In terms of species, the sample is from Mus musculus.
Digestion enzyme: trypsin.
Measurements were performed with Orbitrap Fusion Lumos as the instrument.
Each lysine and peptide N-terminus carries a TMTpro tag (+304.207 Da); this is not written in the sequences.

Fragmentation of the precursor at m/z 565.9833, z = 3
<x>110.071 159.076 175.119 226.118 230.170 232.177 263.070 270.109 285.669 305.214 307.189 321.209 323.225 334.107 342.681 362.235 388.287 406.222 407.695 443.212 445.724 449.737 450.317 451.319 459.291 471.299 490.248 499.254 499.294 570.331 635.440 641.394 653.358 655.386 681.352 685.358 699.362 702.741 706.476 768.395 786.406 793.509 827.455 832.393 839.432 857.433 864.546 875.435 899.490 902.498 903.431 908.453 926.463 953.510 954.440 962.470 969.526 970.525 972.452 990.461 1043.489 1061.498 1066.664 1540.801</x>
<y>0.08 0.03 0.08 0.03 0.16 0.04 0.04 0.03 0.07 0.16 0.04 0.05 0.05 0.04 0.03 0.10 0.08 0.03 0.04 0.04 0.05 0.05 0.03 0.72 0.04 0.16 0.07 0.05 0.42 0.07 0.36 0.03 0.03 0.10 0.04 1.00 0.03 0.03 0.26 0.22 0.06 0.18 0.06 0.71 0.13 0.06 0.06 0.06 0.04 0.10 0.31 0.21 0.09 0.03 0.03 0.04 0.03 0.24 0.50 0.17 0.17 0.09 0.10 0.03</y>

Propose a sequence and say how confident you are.
GHADM[+15.9949]ASAALK (0.99)

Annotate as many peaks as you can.
- immonium H, 110.071
- int. AS, 159.076
- int. DM[+15.9949], 263.070
- b3++, 285.669
- cleaved tag, 305.214
- int. ADM[+15.9949], 334.107
- b1, 362.235
- b5-H2O++, 407.695
- b6-H2O++, 443.212
- y1, 451.319
- a2, 471.299
- b2, 499.294
- b3, 570.331
- y3, 635.440
- b4, 685.358
- y4, 706.476
- b5-CH4SO, 768.395
- y5, 793.509
- b5, 832.393
- b6-CH4SO, 839.432
- y6, 864.546
- a6, 875.435
- b6, 903.431
- b7-CH4SO, 926.463
- a7, 962.470
- b7-H2O, 972.452
- b7, 990.461
- b8-H2O, 1043.489
- b8, 1061.498

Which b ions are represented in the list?
b1, b2, b3, b4, b5, b6, b7 and b8.